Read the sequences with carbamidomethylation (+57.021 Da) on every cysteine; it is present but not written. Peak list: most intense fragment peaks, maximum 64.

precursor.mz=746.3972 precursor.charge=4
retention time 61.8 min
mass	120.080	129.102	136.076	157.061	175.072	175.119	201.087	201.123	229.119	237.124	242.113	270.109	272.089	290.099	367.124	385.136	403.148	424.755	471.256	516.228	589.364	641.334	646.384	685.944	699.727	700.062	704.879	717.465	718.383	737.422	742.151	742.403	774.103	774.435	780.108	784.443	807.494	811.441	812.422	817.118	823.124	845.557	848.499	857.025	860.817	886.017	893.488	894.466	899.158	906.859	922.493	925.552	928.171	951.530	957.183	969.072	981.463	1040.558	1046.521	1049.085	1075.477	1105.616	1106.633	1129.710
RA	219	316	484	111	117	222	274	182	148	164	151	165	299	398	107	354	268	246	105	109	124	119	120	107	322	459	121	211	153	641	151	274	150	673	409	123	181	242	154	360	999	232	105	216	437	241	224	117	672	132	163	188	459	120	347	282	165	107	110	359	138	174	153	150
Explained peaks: 157.061: internal SS-H2O | 175.072: internal SS | 175.119: y1 | 201.087: b2 | 201.123: internal LS | 229.119: internal DL | 270.109: b3-H2O | 272.089: internal SSD-H2O | 290.099: internal SSD | 385.136: b4-H2O | 403.148: b4 | 471.256: internal VNEK | 516.228: b5 | 589.364: y5 | 646.384: y17 3+ | 685.944: y12 2+ | 699.727: y18 3+ | 700.062: y18 3+ M+1 | 717.465: y6 | 737.422: y19 3+ | 742.151: p-NH3 4+ | 742.403: p-NH3 4+ M+1 | 780.108: y20 3+ | 807.494: y14 2+ | 823.124: y21 3+ | 845.557: y7 | 857.025: y15 2+ | 860.817: y22 3+ | 899.158: y23 3+ | 925.552: y16 2+ | 928.171: y24 3+ | 957.183: y25 3+ | 969.072: y17 2+ | 1049.085: y18 2+ | 1129.710: y10
Call: [Acetyl]-ASSDLEQLCSHVNEKIGNIKKTLSLR
How sure: 0.99
Modifications: acetylation on the N-terminus | Monoisotopic mass: 2981.5604 Da | Precursor error: -0.2 ppm | Bonds covered: 18 of 25 | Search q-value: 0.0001 | Protein match: SKA complex subunit 1 (SKA1, Q96BD8) | Protein positions: 2-27 | Organism: Homo sapiens | Residues whose order the peaks leave open: N13-E14, K15-I16, G17-I19, T22-L25

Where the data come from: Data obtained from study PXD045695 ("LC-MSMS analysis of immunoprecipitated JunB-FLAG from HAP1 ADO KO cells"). The sample was prepared from Homo sapiens. The peptides come from proteins digested with trypsin. The peptide ions were fragmented by HCD; the mass spectrometer was Orbitrap Eclipse.